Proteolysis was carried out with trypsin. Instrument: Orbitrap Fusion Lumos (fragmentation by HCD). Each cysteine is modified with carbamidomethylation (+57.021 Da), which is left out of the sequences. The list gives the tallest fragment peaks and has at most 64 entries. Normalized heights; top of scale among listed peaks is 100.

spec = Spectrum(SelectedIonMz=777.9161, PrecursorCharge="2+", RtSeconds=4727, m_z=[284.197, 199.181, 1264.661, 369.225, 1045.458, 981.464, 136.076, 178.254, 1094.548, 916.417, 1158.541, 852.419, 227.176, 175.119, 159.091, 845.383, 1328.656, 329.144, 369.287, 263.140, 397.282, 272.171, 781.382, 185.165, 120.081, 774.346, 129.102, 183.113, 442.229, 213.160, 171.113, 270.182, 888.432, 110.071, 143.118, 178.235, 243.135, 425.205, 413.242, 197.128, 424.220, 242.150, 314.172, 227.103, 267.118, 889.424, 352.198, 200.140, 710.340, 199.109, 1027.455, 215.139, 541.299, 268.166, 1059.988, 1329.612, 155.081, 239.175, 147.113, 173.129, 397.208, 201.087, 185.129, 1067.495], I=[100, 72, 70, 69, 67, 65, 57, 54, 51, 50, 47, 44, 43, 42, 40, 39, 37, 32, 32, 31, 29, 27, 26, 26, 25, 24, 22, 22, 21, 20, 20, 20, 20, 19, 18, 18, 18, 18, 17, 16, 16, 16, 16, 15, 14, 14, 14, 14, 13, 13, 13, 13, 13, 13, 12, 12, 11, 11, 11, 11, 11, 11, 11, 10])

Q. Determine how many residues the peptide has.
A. The peptide is 14 residues long.

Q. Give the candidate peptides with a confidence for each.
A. IIGLLEAAEM(+15.99)EPPR
Probability correct: 99%
Other candidates: none close

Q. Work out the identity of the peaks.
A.
175.119: y1
199.181: a2
227.176: b2
272.171: y2
284.197: b3
314.172: int(LEA)
352.198: y3-NH3
369.225: y3
369.287: a4
397.282: b4
413.242: int(GLLE)
774.346: y6
781.382: y7-CH4SO
845.383: y7
852.419: y8-CH4SO
916.417: y8
981.464: y9-CH4SO
1027.455: y9-H2O
1045.458: y9
1094.548: y10-CH4SO
1158.541: y10
1264.661: y12-CH4SO
1328.656: y12

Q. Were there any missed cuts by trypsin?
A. No, none.

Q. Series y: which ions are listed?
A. y1, y2, y3, y6, y7, y8, y9, y10 and y12.